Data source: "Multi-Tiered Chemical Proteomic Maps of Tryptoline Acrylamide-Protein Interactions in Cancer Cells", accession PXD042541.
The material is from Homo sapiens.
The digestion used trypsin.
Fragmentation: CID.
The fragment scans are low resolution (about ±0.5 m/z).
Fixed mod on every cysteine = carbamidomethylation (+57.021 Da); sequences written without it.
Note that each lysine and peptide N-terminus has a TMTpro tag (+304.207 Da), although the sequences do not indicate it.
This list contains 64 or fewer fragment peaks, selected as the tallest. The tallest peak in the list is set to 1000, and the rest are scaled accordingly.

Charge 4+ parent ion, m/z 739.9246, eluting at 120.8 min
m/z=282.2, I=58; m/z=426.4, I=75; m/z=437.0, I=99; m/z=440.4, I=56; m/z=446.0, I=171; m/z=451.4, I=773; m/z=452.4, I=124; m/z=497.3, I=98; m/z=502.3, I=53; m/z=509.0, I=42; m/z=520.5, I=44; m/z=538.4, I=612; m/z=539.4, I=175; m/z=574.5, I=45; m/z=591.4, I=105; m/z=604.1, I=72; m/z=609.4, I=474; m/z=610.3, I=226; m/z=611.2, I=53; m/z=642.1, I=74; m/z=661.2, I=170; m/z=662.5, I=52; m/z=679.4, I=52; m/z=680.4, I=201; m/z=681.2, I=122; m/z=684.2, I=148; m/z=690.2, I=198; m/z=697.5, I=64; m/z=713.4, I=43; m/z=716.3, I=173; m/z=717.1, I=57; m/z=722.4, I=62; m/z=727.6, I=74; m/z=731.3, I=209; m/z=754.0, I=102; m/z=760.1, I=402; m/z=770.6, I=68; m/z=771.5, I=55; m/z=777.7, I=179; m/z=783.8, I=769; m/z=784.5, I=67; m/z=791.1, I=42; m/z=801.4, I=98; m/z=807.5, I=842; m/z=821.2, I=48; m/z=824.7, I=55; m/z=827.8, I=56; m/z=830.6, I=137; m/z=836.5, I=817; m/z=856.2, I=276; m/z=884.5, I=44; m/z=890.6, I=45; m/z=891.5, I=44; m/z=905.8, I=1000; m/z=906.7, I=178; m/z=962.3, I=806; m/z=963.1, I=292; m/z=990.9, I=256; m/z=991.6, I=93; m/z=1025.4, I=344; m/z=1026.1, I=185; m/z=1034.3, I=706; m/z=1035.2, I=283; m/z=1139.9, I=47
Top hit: N(deam)GVALTALDQDHVAVLGSPLAASK (good)
PTMs: deamidation on N1
Formula: C118[13C]14H220N30[15N]4O41
Matched intensity: 46%
Bonds covered: 10 of 23
From protein: Nucleolar protein 11 (NOL11, Q9H8H0)
Position in protein: 261-284
Species: Homo sapiens
Order not fixed by the main ion series: N1-D11, H12-A14, P19-L20
Marked peaks: 446.0 [y6(2+)], 451.4 [y1], 452.4 [y1 13C], 538.4 [y2], 539.4 [y2 13C], 574.5 [y9(2+)], 591.4 [y3-18], 609.4 [y3], 610.3 [y3 13C], 662.5 [y4-18], 680.4 [y4], 777.7 [y13(2+)], 856.2 [b14(2+)], 890.6 [y6], 905.8 [b15(2+)], 962.3 [b16(2+)], 990.9 [b17(2+)], 1034.3 [b18(2+)]